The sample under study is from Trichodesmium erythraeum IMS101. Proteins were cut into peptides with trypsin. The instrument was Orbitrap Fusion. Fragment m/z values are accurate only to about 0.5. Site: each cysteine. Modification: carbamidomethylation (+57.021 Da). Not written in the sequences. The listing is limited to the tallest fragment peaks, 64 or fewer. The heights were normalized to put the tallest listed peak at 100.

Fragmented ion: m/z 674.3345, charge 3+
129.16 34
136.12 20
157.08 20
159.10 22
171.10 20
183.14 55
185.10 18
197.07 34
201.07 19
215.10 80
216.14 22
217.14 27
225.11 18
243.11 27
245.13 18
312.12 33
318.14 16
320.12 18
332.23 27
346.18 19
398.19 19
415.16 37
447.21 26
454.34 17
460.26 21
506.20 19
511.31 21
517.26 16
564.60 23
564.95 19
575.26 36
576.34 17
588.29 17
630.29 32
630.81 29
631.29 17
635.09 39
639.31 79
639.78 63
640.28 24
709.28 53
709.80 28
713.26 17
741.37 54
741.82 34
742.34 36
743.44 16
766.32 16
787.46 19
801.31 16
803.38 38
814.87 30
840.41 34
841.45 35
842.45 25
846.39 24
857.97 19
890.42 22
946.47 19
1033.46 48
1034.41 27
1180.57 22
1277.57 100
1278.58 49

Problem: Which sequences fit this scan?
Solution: EISPIGM[+15.9949]PFTEEVKDGQK, 99%

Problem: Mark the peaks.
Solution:
129.16	y1-H2O
215.10	a2
225.11	b2-H2O
243.11	b2
312.12	b3-H2O
332.23	y3
447.21	y4
517.26	y9^2+
564.60	y15^3+
575.26	y5
576.34	y5 isotope
639.31	y11^2+
713.26	y12^2+
741.37	y13^2+
803.38	y7
841.45	b8
846.39	y15^2+
890.42	y16^2+
946.47	y17^2+
1033.46	y9
1034.41	y9 isotope
1180.57	y10
1277.57	y11
1278.58	y11 isotope

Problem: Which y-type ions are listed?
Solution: y3, y4, y5, y7, y9, y10, y11, y12, y13, y15, y16 and y17.